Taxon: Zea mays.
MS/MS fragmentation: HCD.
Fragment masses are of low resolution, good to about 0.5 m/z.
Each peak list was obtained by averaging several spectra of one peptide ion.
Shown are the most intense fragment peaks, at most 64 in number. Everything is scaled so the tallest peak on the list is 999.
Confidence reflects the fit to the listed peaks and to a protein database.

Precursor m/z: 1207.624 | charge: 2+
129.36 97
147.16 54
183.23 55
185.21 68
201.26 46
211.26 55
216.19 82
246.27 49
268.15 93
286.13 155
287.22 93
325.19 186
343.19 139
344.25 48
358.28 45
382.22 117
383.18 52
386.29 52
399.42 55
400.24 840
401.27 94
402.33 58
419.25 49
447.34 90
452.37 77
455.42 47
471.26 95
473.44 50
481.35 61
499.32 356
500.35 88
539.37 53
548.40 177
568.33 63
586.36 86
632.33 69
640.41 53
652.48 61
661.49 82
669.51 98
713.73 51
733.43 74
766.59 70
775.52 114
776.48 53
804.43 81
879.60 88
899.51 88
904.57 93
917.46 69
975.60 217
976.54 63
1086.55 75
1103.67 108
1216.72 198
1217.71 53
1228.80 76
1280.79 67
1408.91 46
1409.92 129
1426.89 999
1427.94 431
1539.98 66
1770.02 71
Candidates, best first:
1) AATGGVSTDDIPILQAENLTSNVK: very high, 98%
Mods: none | Chemical formula: C102H172N28O39 | Calculated mass: 2413.2336 Da
Peak identities:
129.36 97 ?
147.16 54 y1
183.23 55 ?
185.21 68 ?
201.26 46 ?
211.26 55 ?
216.19 82 a3
246.27 49 y2
268.15 93 ?
286.13 155 ?
287.22 93 ?
325.19 186 ?
343.19 139 y3-NH3
344.25 48 ?
358.28 45 b5
382.22 117 ?
383.18 52 ?
386.29 52 ?
399.42 55 ?
400.24 840 ?
401.27 94 ?
402.33 58 ?
419.25 49 ?
447.34 90 y4
452.37 77 ?
455.42 47 ?
471.26 95 ?
473.44 50 ?
481.35 61 ?
499.32 356 ?
500.35 88 ?
539.37 53 ?
548.40 177 y5
568.33 63 ?
586.36 86 ?
632.33 69 ?
640.41 53 ?
652.48 61 ?
661.49 82 y6
669.51 98 ?
713.73 51 ?
733.43 74 ?
766.59 70 ?
775.52 114 y7
776.48 53 y7 isotope
804.43 81 ?
879.60 88 ?
899.51 88 ?
904.57 93 y8
917.46 69 ?
975.60 217 y9
976.54 63 y9 isotope
1086.55 75 ?
1103.67 108 y10
1216.72 198 y11
1217.71 53 y11 isotope
1228.80 76 ?
1280.79 67 ?
1408.91 46 y13-H2O
1409.92 129 y13-NH3
1426.89 999 y13
1427.94 431 y13 isotope
1539.98 66 y14
1770.02 71 y16